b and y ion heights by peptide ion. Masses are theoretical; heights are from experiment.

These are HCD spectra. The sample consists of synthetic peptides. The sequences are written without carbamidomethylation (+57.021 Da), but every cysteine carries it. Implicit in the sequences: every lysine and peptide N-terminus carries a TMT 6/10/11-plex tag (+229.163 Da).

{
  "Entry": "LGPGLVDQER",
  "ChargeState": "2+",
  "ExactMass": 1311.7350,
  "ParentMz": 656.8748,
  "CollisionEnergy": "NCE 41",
  "moz": [175.119, 304.162, 343.254, 400.276, 432.220, 547.247, 554.350, 646.315, 667.434, 759.400, 766.502, 816.421, 881.529, 913.474, 970.495, 1009.588],
  "RelativeIntensity": [569, 60, 410, 290, 999, 80, 300, 60, 480, 40, 130, 70, 320, 190, 400, 30],
  "ion": ["y1", "y2", "b1", "b2", "y3", "y4", "b4", "y5", "b5", "y6", "b6", "y7", "b7", "y8", "y9", "b8"]
}

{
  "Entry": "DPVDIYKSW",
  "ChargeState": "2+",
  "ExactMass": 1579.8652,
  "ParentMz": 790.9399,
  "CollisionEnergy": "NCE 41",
  "moz": [345.197, 442.250, 541.318, 645.379, 649.387, 656.345, 688.895, 769.429, 812.450, 925.534, 932.493, 1040.561, 1139.630, 1236.683],
  "RelativeIntensity": [919, 90, 110, 50, 220, 999, 20, 230, 240, 170, 110, 110, 40, 290],
  "ion": ["b1", "b2", "b3", "b7²⁺", "y3", "b4", "b8²⁺", "b5", "y4", "y5", "b6", "y6", "y7", "y8"]
}

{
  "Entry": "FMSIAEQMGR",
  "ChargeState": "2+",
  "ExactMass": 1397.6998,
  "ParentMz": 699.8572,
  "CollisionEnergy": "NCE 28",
  "moz": [232.140, 363.181, 377.239, 491.239, 508.279, 595.311, 620.282, 708.395, 779.432, 804.403, 891.435, 908.475, 1022.476, 1036.533, 1167.574, 1224.595],
  "RelativeIntensity": [87, 130, 999, 912, 521, 348, 174, 608, 565, 174, 521, 869, 695, 391, 130, 217],
  "ion": ["y2", "y3", "b1", "y4", "b2", "b3", "y5", "b4", "b5", "y7", "y8", "b6", "y9", "b7", "b8", "b9"]
}

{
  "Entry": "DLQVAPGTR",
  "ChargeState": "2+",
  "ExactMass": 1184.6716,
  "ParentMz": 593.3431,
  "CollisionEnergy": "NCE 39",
  "moz": [175.119, 276.167, 333.188, 345.197, 421.248, 430.241, 458.281, 501.278, 586.340, 600.346, 685.408, 728.405, 756.445, 841.489, 910.520, 1011.567],
  "RelativeIntensity": [529, 40, 30, 819, 20, 360, 310, 220, 999, 190, 619, 180, 529, 579, 40, 60],
  "ion": ["y1", "y2", "y3", "b1", "y8²⁺", "y4", "b2", "y5", "b3", "y6", "b4", "y7", "b5", "y8", "b7", "b8"]
}

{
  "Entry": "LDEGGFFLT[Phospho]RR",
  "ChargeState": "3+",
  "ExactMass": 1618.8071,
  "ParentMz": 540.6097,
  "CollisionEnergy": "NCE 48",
  "moz": [166.114, 175.119, 331.220, 343.254, 458.281, 581.774, 587.324, 644.345, 701.367, 848.435],
  "RelativeIntensity": [90, 909, 30, 280, 999, 20, 320, 320, 559, 90],
  "ion": ["y2²⁺", "y1", "y2", "b1", "b2", "y9²⁺", "b3", "b4", "b5", "b6"]
}

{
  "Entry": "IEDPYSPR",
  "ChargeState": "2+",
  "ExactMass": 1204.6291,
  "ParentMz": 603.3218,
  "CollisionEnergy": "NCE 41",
  "moz": [175.119, 272.172, 343.254, 359.204, 472.297, 522.267, 587.324, 619.320, 684.377, 734.347, 847.440, 863.389, 934.472, 1031.525],
  "RelativeIntensity": [80, 90, 100, 30, 140, 10, 639, 999, 70, 10, 40, 20, 20, 10],
  "ion": ["y1", "y2", "b1", "y3", "b2", "y4", "b3", "y5", "b4", "y6", "b5", "y7", "b6", "b7"]
}

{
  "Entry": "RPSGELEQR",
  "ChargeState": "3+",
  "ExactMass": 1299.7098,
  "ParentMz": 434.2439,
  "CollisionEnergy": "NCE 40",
  "moz": [175.119, 193.639, 242.166, 273.156, 285.682, 303.178, 314.192, 378.714, 386.271, 432.220, 435.256, 458.230, 499.777, 545.304, 563.806, 674.347, 731.368, 756.420, 818.400, 915.453, 998.547],
  "RelativeIntensity": [859, 130, 120, 30, 20, 999, 60, 829, 70, 420, 539, 80, 749, 460, 180, 90, 160, 80, 90, 130, 20],
  "ion": ["y1", "b1²⁺", "b2²⁺", "y4²⁺", "b3²⁺", "y2", "b4²⁺", "b5²⁺", "b1", "y3", "b6²⁺", "y8²⁺", "b7²⁺", "y4", "b8²⁺", "y5", "y6", "b5", "y7", "y8", "b7"]
}